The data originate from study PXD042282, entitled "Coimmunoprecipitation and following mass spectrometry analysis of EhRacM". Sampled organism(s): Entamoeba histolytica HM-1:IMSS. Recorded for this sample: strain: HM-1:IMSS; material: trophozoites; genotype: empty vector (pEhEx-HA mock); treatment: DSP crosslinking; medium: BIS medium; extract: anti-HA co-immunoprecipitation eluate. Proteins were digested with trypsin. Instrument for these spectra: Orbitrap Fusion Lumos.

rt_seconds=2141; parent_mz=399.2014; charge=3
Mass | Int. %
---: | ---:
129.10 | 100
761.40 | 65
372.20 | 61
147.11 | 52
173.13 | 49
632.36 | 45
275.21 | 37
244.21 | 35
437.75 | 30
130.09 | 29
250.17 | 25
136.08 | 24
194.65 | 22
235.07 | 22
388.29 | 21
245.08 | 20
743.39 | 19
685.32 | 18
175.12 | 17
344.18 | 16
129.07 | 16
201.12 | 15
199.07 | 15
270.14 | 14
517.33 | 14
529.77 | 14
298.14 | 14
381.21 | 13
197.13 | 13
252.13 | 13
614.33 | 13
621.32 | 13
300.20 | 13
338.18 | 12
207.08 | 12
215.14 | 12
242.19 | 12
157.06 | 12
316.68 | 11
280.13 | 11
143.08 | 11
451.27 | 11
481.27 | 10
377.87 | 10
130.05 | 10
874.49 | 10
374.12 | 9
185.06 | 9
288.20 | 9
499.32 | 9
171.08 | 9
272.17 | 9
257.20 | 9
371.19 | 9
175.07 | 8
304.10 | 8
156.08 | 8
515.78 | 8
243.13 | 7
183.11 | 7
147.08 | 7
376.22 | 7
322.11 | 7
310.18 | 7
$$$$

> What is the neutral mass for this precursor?
With 1.00728 as the proton mass, (m/z − 1.00728) × 3 = 1194.582 Da.

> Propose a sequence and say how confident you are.
M[Oxidation]SSLEDEIKK (almost certain, 99%)

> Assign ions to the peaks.
147.11 [y1]; 275.21 [y2]; 388.29 [y3]; 194.65 [y3++]; 517.33 [y4]; 632.36 [y5]; 316.68 [y5++]; 761.40 [y6]; 381.21 [y6++]; 874.49 [y7]; 437.75 [y7++]; 481.27 [y8++]; 235.07 [b2]; 322.11 [b3]; 129.10 [y1-H2O]; 130.09 [y1-NH3]; 257.20 [y2-H2O]; 499.32 [y4-H2O]; 250.17 [y4-H2O++]; 743.39 [y6-H2O]; 372.20 [y6-H2O++]; 515.78 [y9-H2O++]; 171.08 [b2-CH4SO]; 304.10 [b3-H2O]; 371.19 [b4-CH4SO]; 207.08 [a2]; 377.87 [precursor-CH4SO+++]; 147.08 [internal SS-CO]; 157.06 [internal SS-H2O]; 173.13 [internal SL-CO]; 175.07 [internal SS]; 183.11 [internal SL-H2O]; 201.12 [internal SL]; 215.14 [internal LE-CO]; 242.19 [internal IK]; 243.13 [internal LE]; 245.08 [internal ED]; 374.12 [internal EDE]

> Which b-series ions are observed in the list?
b2 and b3.